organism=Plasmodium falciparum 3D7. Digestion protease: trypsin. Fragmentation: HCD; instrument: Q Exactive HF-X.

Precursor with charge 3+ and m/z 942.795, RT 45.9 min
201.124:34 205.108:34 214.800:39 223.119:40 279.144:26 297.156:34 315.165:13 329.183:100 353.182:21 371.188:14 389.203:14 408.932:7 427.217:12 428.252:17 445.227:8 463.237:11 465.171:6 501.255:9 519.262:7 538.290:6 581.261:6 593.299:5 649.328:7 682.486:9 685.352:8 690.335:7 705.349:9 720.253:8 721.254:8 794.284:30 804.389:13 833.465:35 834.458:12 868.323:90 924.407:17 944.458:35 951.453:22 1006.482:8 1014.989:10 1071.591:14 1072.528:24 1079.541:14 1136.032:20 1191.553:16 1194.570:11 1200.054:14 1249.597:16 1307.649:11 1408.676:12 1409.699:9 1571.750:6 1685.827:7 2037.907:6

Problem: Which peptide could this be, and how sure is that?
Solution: SIQVQNQQNTNYTLDKFNNTQEAK, confident

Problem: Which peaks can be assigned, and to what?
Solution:
ion	m/z
b2	201.124
b3	329.183
b4	428.252
b5-H2O	538.290
y6	690.335
y7	804.389
y8	951.453
y17-NH3++	1006.482
y17++	1014.989
y9	1079.541
y19++	1136.032
y20-NH3++	1191.553
y10	1194.570
y20++	1200.054
y21++	1249.597
y11	1307.649
y13	1571.750
y14	1685.827

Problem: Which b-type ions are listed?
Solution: b2, b3 and b4.

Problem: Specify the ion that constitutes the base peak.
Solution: m/z 329.183 is labelled b3, which refers to the first 3 residues (SIQ), charge 1+.

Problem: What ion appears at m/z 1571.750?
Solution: The ion y13 accounts for m/z 1571.750: the last 13 residues (YTLDKFNNTQEAK), charge 1+.

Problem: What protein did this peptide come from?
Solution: Vesicle transport v-SNARE protein VTI1, putative (PF3D7_1236000, Q8I563), residues 250 to 273.